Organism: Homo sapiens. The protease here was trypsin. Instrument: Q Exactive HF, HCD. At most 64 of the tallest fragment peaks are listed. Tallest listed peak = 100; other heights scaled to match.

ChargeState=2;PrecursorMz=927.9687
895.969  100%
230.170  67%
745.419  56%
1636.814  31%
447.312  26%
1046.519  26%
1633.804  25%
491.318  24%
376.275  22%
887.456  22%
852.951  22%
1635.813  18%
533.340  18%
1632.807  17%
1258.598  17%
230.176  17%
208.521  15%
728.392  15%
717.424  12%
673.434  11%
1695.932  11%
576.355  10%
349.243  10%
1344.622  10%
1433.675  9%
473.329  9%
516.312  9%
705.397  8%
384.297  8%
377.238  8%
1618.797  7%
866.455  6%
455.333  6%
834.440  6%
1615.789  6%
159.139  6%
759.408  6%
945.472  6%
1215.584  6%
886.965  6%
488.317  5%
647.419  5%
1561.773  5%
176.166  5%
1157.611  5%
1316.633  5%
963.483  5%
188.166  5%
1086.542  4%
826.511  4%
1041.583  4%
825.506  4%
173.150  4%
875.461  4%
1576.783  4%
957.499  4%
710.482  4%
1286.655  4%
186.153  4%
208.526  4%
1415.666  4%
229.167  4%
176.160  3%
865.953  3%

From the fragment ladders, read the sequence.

The precursor ion at m/z 927.9687 carries charge 2+, so its neutral mass is 1853.923 Da.

With water plus a proton (19.018) as the starting point, the y ladder from the C-terminus reads:
y1 376.275: +357.257 = K(+229.16)
y2 447.312: +71.037 = A
y3 576.355: +129.043 = E
y4 705.397: +129.042 = E
y5 834.440: +129.043 = E
y6 963.483: +129.043 = E
MH+ minus the last y ion: 891.45 = a gap (residues unknown)

The b series is read from the N-terminus and starts from a proton (1.007):
b1 377.238: +376.231 = F with the terminal +229.16
b2 533.340: +156.102 = R
b4 745.419: +212.079 = a gap that may be D + P (this step gives no order)

Between the cleavages of b 745.419 and y 963.483, by the precursor mass: 147.04 = M(+15.99)

So far the sequence reads (+229.16)-FR<212.079>M(+15.99)EEEEAK(+229.16), with masses in place of the unread parts.

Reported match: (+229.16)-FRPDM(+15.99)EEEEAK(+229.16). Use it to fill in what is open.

Gap 212.079 -> PD (212.080)
Total: 1853.924 Da calculated, 1853.923 Da from the precursor.

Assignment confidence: secure
Fragment assignments: 230.17: cleaved tag, 349.24: a1, 376.28: y1, 377.24: b1, 447.31: y2, 516.31: b2-NH3, 533.34: b2, 576.36: y3, 705.40: y4, 717.42: a4, 728.39: b4-NH3, 745.42: b4, 834.44: y5, 895.97: parent-CH4SO++, 945.47: y6-H2O, 957.50: b6-CH4SO, 963.48: y6, 1046.52: y7-CH4SO, 1086.54: b7-CH4SO, 1215.58: b8-CH4SO, 1258.60: y9-CH4SO, 1344.62: b9-CH4SO, 1415.67: b10-CH4SO